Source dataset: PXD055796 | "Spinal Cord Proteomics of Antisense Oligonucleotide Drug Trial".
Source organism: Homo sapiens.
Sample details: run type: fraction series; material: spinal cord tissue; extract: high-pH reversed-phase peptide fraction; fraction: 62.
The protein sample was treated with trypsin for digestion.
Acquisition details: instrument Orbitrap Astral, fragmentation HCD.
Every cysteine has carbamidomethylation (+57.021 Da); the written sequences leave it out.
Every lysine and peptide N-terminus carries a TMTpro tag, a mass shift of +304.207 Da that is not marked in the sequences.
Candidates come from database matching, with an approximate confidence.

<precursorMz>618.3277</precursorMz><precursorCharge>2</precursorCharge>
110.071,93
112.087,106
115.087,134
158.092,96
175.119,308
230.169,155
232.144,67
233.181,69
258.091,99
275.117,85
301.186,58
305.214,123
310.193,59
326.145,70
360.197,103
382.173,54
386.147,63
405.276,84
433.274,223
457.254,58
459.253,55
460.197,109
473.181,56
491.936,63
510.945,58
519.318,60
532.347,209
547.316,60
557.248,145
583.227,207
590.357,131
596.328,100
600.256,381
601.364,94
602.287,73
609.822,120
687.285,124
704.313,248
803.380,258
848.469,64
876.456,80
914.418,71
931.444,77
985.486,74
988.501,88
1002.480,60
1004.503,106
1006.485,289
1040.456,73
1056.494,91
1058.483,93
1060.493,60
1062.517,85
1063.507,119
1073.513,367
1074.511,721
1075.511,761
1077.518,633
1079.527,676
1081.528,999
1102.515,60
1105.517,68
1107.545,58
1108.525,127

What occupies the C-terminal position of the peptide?
Residue: arginine (R).

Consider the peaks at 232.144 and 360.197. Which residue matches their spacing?
Observed difference: 128.053. Matching residue: glutamine (Q). Residue mass: 128.059.

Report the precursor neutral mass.
The m/z less the proton mass (1.00728), all multiplied by 2, is 1234.641 Da.

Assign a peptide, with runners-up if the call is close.
QVSPCQGR, probability 95%

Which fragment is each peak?
600.26 y5-17, 175.12 y1, 803.38 y7, 704.31 y6, 433.27 b1, 532.35 b2, 687.29 y6-17, 305.21 cleaved tag, 609.82 precursor-17(2+), 1004.50 b6, 112.09 Imm-R-17, 360.20 y3, 158.09 y1-17, 601.36 b3-18, 405.28 a1, 876.46 b5, 232.14 y2, 386.15 int PCQ, 473.18 int SPCQ

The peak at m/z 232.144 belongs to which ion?
m/z 232.144 is y2: the last 2 residues (GR), charge 1+.

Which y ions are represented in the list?
y1, y2, y3, y6 and y7.